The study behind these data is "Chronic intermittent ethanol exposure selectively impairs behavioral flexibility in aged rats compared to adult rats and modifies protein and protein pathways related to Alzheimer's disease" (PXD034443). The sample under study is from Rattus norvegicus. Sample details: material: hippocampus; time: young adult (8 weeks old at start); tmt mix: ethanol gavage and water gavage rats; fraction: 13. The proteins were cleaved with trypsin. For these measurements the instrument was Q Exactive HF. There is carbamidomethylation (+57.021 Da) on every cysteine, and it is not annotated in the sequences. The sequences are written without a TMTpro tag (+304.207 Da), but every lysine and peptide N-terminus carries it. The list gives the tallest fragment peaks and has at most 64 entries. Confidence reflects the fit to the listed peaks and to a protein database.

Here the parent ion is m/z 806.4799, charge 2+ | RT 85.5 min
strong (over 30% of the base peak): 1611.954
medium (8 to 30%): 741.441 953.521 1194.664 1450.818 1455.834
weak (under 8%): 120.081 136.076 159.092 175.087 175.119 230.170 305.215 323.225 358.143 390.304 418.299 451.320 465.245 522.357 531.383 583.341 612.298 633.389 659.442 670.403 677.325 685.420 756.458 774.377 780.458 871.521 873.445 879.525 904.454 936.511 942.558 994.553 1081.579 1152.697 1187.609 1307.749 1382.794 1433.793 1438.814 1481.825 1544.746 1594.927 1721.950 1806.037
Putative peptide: ILQPDAPLWVR, secure
Modified residues: only the fixed ones
Elemental formula: C70[13C]7H123N17[15N]2O18
Calculated monoisotopic mass: 1610.9469 Da
Precursor mass error: -1.0 ppm
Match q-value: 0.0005
Species: Rattus norvegicus
Matched peaks: imm. W at 159.092; y1 at 175.119; whole tag at 305.215; a1 at 390.304; b1 at 418.299; b2 at 531.383; b3 at 659.442; y5 at 670.403; y6 at 741.441; b5 at 871.521; b6 at 942.558; y8 at 953.521; y9 at 1081.579; b8 at 1152.697; y10 at 1194.664; p at 1611.954
Looks chimeric with: CPDPVPMEPSVVEVICER (3+), giving b3 at 677.325; b4 at 774.377; b5 at 873.445; y7 at 904.454; y10 at 1187.609; y13 at 1544.746